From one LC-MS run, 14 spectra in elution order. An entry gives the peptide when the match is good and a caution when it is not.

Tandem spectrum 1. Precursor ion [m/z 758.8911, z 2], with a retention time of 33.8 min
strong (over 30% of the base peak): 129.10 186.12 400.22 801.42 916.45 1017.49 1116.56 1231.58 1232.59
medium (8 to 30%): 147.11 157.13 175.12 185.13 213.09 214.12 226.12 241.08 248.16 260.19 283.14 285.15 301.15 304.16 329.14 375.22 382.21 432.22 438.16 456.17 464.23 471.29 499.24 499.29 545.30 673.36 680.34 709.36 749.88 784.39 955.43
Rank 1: VGKDVTDQQLQER isolated at M+1 (very strong)
Formula: C62H106N20O24
Calculated mass: 1514.7689 Da
Share of listed intensity explained: 75%
Protein's organism: Mytilus edulis
Precursor neutral mass: 1515.768 Da (M+1 peak)
Order not fixed by the main ion series: V1-G2
Labelled peaks: 175.12 (y1), 304.16 (y2), 432.22 (y3), 545.30 (y4), 673.36 (y5), 801.42 (y6), 916.45 (y7), 1017.49 (y8), 1116.56 (y9), 1231.58 (y10), 680.34 (y11++), 400.22 (b4), 499.29 (b5), 784.39 (y6-NH3), 382.21 (b4-H2O), 129.10 (a2), 471.29 (a5), 749.88 (p-NH3++), 186.12 (internal-GK), 301.15 (internal-GKD), 1232.59 (y10 M+1)

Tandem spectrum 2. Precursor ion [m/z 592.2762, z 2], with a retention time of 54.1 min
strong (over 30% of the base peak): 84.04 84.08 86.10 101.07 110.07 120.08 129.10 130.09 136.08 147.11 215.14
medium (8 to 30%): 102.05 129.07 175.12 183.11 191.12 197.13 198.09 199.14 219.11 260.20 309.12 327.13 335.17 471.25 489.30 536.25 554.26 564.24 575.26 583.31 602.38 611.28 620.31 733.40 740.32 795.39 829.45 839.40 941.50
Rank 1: QSQVEFEGMK isolated at M+1 (very strong)
Formula: C50H79N13O18S
Calculated mass: 1181.5387 Da
Share of listed intensity explained: 49%
Protein's organism: Mytilus edulis
Precursor neutral mass: 1182.538 Da (M+1 peak)
Order not fixed by the main ion series: Q1-Q3, F6-E7, G8-M9
Labelled peaks: 147.11 (y1), 335.17 (y3), 611.28 (y5), 740.32 (y6), 839.40 (y7), 129.10 (y1-H2O), 130.09 (y1-NH3), 198.09 (b2-H2O), 327.13 (b3-NH3), 554.26 (b5-H2O), 101.07 (a1), 84.04 (imm(E-H2O)), 84.08 (imm(K-NH3)), 102.05 (imm(E)), 120.08 (imm(F))

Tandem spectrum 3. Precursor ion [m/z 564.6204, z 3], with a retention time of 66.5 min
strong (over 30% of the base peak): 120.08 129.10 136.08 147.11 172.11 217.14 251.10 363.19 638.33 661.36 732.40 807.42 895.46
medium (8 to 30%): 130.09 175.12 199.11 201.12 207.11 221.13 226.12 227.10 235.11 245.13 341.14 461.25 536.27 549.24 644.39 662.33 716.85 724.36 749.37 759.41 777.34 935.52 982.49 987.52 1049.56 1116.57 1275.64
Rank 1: MLGNPENKPSFLSEK isolated at M+1 (strong); else MLGN[+0.9840]PENKPSFLSEK (very weak)
A deamidated peptide is hard to tell from a heavier isotope of the unmodified one.
Formula: C74H119N19O24S
Calculated mass: 1689.8396 Da
Share of listed intensity explained: 43%
Protein's organism: Mytilus edulis
Precursor neutral mass: 1690.839 Da (M+1 peak)
Order not fixed by the main ion series: M1-L2, G3-N4, P5-E6, P9-L12, S13-E14
Labelled peaks for the leading candidate: 147.11 (y1), 363.19 (y3), 807.42 (y7), 935.52 (y8), 1049.56 (y9), 638.33 (y11++), 245.13 (b2), 129.10 (y1-H2O), 130.09 (y1-NH3), 217.14 (a2), 341.14 (internal-NPE), 120.08 (imm(F))

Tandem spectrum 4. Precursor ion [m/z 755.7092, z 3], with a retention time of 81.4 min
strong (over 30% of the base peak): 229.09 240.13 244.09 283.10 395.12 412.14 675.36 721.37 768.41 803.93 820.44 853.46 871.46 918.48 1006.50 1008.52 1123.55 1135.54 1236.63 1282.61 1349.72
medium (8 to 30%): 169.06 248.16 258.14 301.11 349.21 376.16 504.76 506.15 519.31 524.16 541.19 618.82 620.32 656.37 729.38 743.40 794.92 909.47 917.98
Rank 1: EGNEEVASVLLDHGASHGLTTK isolated at M+1 (very strong)
Formula: C95H154N28O36
Calculated mass: 2263.1081 Da
Share of listed intensity explained: 71%
Protein's organism: Mytilus edulis
Precursor neutral mass: 2264.106 Da (M+1 peak)
Order not fixed by the main ion series: E1-N3, S8-V9, G14-A15, G18-L19, T21-K22
Labelled peaks: 248.16 (y2), 349.21 (y3), 519.31 (y5), 656.37 (y6), 743.40 (y7), 871.46 (y9), 1008.52 (y10), 504.76 (y10++), 1123.55 (y11), 1236.63 (y12), 618.82 (y12++), 1349.72 (y13), 675.36 (y13++), 768.41 (y15++), 803.93 (y16++), 853.46 (y17++), 917.98 (y18++), 301.11 (b3), 794.92 (y16-H2O++), 909.47 (y18-NH3++), 169.06 (b2-H2O), 283.10 (b3-H2O), 412.14 (b4-H2O), 541.19 (b5-H2O), 240.13 (internal-VAS-H2O), 244.09 (internal-NE), 258.14 (internal-VAS), 918.48 (y18++ M+1)

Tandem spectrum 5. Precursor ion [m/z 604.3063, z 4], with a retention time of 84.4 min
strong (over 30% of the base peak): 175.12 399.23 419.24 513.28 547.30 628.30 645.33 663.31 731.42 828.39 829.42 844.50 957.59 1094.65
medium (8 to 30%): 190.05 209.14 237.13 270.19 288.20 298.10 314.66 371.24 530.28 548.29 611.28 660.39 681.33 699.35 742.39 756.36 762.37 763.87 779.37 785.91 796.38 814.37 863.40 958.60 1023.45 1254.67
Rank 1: RLENDQSSTQC[+57.0215]HILALQMLR isolated at M+1 (very strong)
Formula: C99H169N33O33S2
Calculated mass: 2412.2002 Da
Share of listed intensity explained: 71%
Protein's organism: Mytilus edulis
Precursor neutral mass: 2413.196 Da (M+1 peak)
Order not fixed by the main ion series: R1-L2, T9-Q10
Labelled peaks: 175.12 (y1), 288.20 (y2), 419.24 (y3), 547.30 (y4), 660.39 (y5), 731.42 (y6), 844.50 (y7), 957.59 (y8), 1094.65 (y9), 1254.67 (y10), 742.39 (y12++), 785.91 (y13++), 829.42 (y14++), 270.19 (b2), 399.23 (b3), 513.28 (b4), 628.30 (b5), 314.66 (b5++), 756.36 (b6), 530.28 (y4-NH3), 611.28 (b5-NH3), 371.24 (a3), 298.10 (internal-C[+57.0215]H)

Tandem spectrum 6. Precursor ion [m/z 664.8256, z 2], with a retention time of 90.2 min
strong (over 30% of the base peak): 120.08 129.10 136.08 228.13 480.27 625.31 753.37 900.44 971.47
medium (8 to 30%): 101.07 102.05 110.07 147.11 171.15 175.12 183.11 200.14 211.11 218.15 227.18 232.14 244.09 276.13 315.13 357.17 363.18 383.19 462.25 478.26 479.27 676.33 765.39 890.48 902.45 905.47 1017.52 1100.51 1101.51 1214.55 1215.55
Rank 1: INEAFQYVMGR isolated at M+1 (very strong)
Formula: C59H90N16O17S
Calculated mass: 1326.6391 Da
Share of listed intensity explained: 64%
Protein's organism: Mytilus edulis
Precursor neutral mass: 1327.637 Da (M+1 peak)
Order not fixed by the main ion series: none
Labelled peaks: 175.12 (y1), 232.14 (y2), 363.18 (y3), 462.25 (y4), 625.31 (y5), 753.37 (y6), 900.44 (y7), 971.47 (y8), 1100.51 (y9), 1214.55 (y10), 228.13 (b2), 357.17 (b3), 211.11 (b2-NH3), 200.14 (a2), 244.09 (internal-NE), 276.13 (internal-FQ), 315.13 (internal-NEA), 101.07 (imm(Q)), 102.05 (imm(E)), 120.08 (imm(F)), 136.08 (imm(Y)), 1101.51 (y9 M+1), 1215.55 (y10 M+1)

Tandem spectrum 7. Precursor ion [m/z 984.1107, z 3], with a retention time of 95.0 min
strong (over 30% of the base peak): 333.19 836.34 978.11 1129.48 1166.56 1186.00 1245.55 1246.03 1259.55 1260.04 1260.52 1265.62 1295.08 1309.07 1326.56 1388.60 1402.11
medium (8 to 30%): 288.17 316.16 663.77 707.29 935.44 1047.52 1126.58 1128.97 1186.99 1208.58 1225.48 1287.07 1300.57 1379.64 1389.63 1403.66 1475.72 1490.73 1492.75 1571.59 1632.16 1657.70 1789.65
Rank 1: EEREYETSSNTMNIVSDRDNFVWK isolated at M+1 (very strong)
Formula: C125H189N35O46S
Calculated mass: 2948.3247 Da
Share of listed intensity explained: 48%
Precursor neutral mass: 2949.310 Da (M+1 peak)
Order not fixed by the main ion series: E1-Y5, T7-N10, N13-I14, S16-D19
Labelled peaks: 333.19 (y2), 1166.56 (y9), 1265.62 (y10), 1492.75 (y12), 707.29 (b5), 836.34 (b6), 1225.48 (b10), 1326.56 (b11), 663.77 (b11++), 1128.97 (b19++), 1186.00 (b20++), 1259.55 (b21++), 1309.07 (b22++), 1402.11 (b23++), 316.16 (y2-NH3), 1475.72 (y12-NH3), 1300.57 (b22-NH3++), 978.11 (p-NH3+++)

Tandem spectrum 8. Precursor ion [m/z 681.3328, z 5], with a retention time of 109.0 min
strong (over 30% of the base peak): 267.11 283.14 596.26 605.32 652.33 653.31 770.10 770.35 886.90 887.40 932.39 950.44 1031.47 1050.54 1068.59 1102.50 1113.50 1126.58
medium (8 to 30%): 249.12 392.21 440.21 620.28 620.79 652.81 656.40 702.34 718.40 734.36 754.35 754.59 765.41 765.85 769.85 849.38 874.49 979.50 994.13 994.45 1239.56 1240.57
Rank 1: LVIPGGIDTHTHM[+15.9949]QLPFMGTHAVDDFYSGTK isolated at M+1 (weak)
Precursor neutral mass: 3401.628 Da (M+1 peak)
Labelled peaks: 392.21 (y4), 702.34 (y6), 932.39 (y8), 1031.47 (y9), 1102.50 (y10), 1239.56 (y11), 620.28 (y11++), 886.90 (y16++), 440.21 (internal-PGGID), 887.40 (y16++ M+1), 1240.57 (y11 M+1)

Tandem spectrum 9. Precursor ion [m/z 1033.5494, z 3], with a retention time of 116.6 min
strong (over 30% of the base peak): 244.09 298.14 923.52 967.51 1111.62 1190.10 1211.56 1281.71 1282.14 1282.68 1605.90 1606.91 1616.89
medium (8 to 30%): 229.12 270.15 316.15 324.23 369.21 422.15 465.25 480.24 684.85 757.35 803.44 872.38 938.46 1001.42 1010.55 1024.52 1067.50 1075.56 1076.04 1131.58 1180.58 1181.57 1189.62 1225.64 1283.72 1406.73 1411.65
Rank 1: VESLSVSSIATASMQPNIGLTSPLSHSALAK isolated at M+2 (weak)
Precursor neutral mass: 3097.626 Da (M+2 peak)
Labelled peaks: 923.52 (y9), 1010.55 (y10), 1111.62 (y11), 1281.71 (y13), 1605.90 (y16), 803.44 (y16++), 229.12 (b2), 316.15 (b3), 967.51 (y19-H2O++), 1189.62 (y24-NH3++), 1282.68 (y26-NH3++), 298.14 (b3-H2O), 1606.91 (y16 M+1)

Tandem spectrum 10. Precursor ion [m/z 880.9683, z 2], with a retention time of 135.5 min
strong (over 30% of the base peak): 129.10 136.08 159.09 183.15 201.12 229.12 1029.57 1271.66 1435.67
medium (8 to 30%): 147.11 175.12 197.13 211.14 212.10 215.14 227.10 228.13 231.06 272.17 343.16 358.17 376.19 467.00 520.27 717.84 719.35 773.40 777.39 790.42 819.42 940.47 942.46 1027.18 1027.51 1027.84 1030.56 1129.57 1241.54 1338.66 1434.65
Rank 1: EVFIGANPLAIDLMEK isolated at M+1 (strong)
Formula: C80H130N18O24S
Calculated mass: 1758.9226 Da
Share of listed intensity explained: 40%
Protein's organism: Mytilus edulis
Precursor neutral mass: 1759.922 Da (M+1 peak)
Order not fixed by the main ion series: E1-V2, G5-N7, P8-L9, A10-D12, L13-E15
Labelled peaks: 147.11 (y1), 520.27 (y4), 819.42 (y7), 1029.57 (y9), 1271.66 (y12), 229.12 (b2), 376.19 (b3), 129.10 (y1-H2O), 358.17 (b3-H2O), 201.12 (a2)

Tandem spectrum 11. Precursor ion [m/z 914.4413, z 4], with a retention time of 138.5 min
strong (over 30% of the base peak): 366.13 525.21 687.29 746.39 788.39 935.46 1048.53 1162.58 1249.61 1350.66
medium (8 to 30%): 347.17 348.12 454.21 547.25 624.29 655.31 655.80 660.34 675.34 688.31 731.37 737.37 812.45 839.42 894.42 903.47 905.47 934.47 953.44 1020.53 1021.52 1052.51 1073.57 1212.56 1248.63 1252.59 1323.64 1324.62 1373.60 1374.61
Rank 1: LSDKGQNDFGTGQTLVNATPGPMAAEVDTLVSC[+57.0215]MK isolated at M+2 (weak)
Precursor neutral mass: 3653.736 Da (M+2 peak)
Labelled peaks: 525.21 (y4), 624.29 (y5), 737.37 (y6), 953.44 (y8), 1052.51 (y9), 1252.59 (y11), 1323.64 (y12), 1324.62 (y26++), 1350.66 (b27++), 454.21 (internal-PGPMA)

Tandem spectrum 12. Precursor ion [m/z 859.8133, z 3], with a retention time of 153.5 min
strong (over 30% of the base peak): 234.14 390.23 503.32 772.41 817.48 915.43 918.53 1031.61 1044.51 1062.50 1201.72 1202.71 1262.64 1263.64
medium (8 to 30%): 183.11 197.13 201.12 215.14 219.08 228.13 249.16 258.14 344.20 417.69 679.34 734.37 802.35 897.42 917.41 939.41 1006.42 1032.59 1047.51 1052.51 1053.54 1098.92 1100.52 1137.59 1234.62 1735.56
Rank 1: GAVGTC[+57.0215]QQLFITVGILTSNILGVSK isolated at M+1 (strong)
Formula: C114H194N30O35S
Calculated mass: 2575.4044 Da
Share of listed intensity explained: 58%
Protein's organism: Mytilus edulis
Precursor neutral mass: 2576.418 Da (M+1 peak)
Order not fixed by the main ion series: G1-V3, G4-Q8, I11-V13, G14-I15, S18-I20, G22-V23, S24-K25
Labelled peaks: 234.14 (y2), 390.23 (y4), 503.32 (y5), 817.48 (y8), 918.53 (y9), 1031.61 (y10), 1201.72 (y12), 228.13 (b3), 802.35 (b8), 915.43 (b9), 1062.50 (b10), 897.42 (b9-H2O), 183.11 (internal-TV-H2O), 197.13 (internal-IT-H2O), 201.12 (internal-TV), 215.14 (internal-IT), 258.14 (internal-VGT)

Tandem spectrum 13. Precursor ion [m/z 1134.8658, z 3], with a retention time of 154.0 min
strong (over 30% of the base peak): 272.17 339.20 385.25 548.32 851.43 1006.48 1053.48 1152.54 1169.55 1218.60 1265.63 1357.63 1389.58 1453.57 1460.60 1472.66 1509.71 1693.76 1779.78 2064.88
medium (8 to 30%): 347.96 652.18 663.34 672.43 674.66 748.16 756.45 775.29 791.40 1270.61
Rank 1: KSLIDMYSDVLDELSGYDSTYNTQDYLPR isolated at M+1 (very strong)
Formula: C149H225N35O54S
Calculated mass: 3400.5657 Da
Share of listed intensity explained: 61%
Protein's organism: Mytilus edulis
Precursor neutral mass: 3401.576 Da (M+1 peak)
Order not fixed by the main ion series: K1-Y7, S8-D9, D12-E13, S15-Y17, N22-T23, P28-R29
Labelled peaks: 272.17 (y2), 385.25 (y3), 548.32 (y4), 663.34 (y5), 791.40 (y6), 1006.48 (y8), 1169.55 (y9), 1270.61 (y10), 1357.63 (y11), 1472.66 (y12), 1779.78 (y15), 851.43 (b7), 1053.48 (b9), 1152.54 (b10), 1265.63 (b11), 1509.71 (b13)

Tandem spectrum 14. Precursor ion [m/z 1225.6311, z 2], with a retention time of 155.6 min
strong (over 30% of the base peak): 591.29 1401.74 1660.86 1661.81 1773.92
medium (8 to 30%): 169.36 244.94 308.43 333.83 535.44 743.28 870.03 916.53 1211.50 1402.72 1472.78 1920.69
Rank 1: TIFSLN[+0.9840]ISGTPAAEDKSTTPSRR (weak); else TIFSLNISGTPAAEDKSTTPSRR isolated at M+1 (very weak)
A deamidated peptide is hard to tell from a heavier isotope of the unmodified one.
Precursor neutral mass: 2449.248 Da
Labelled peaks for the leading candidate: 1660.86 (y16), 1773.92 (y17)

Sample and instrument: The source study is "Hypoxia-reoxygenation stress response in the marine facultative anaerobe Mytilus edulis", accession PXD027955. Source organism: Mytilus edulis. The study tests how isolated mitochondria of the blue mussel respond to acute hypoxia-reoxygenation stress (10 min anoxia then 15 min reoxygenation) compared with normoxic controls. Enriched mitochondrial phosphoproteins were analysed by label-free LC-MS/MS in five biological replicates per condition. Conditions of this sample: material: digestive gland mitochondria; extract: phosphoprotein enrichment; treatment: hypoxia-reoxygenation (10 min anoxia, 15 min reoxygenation). Proteins were subjected to digestion with trypsin. For these measurements the instrument was Q Exactive.